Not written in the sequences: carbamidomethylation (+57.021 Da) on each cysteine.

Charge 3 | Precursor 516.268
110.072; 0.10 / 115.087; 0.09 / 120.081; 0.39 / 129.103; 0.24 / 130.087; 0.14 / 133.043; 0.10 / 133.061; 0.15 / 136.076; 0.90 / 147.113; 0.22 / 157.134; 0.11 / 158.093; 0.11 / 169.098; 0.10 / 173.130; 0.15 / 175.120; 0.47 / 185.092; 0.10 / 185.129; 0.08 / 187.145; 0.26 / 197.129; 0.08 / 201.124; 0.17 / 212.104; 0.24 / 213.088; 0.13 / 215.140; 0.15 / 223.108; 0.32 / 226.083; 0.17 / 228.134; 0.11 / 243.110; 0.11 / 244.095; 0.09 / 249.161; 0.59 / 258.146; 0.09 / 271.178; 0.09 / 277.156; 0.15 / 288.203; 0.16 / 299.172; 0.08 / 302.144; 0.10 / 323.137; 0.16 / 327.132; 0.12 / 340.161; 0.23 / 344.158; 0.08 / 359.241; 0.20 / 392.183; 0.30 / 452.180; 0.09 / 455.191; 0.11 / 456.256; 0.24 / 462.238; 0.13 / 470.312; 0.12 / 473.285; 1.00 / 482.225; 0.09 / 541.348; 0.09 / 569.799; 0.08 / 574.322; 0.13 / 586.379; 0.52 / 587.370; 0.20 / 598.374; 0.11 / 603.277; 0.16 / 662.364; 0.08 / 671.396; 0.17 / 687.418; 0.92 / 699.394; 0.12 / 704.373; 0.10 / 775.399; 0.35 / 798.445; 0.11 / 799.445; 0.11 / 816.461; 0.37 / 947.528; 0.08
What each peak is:
175.120: y1
288.203: y2
359.241: y3
473.285: y4
687.418: y6
816.461: y7
277.156: b2
392.183: b3
603.277: b5
158.093: y1-17
271.178: y2-17
456.256: y4-17
798.445: y7-18
569.799: y10-17^2
249.161: a2
157.134: int(AL-28)
185.092: int(DP-28)
185.129: int(AL)
187.145: int(TL-28)
197.129: int(TL-18)
212.104: int(PN)
213.088: int(DP)
215.140: int(TL)
228.134: int(LN)
243.110: int(NQ)
299.172: int(LNA)
327.132: int(DPN)
340.161: int(PNQ)
455.191: int(DPNQ)
136.076: immonium Y
799.445: y7-18 M+1
Proposed sequence: LYDPNQETLNALR
Confidence: 99%
Molecular formula: C67H107N19O23; Monoisotopic mass: 1545.7787 Da; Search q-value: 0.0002

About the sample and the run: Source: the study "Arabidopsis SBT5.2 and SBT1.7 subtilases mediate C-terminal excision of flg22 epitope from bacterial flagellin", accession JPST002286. Sample details: organism: Arabidopsis thaliana; strain: Columbia; material: submerged culture medium; genotype: wild type; medium: B5 liquid medium with 1% sucrose; extract: Lys-C/trypsin digest. Digestion of the proteins employed trypsin. The fragmentation method was HCD, and the measurements were made on Q Exactive.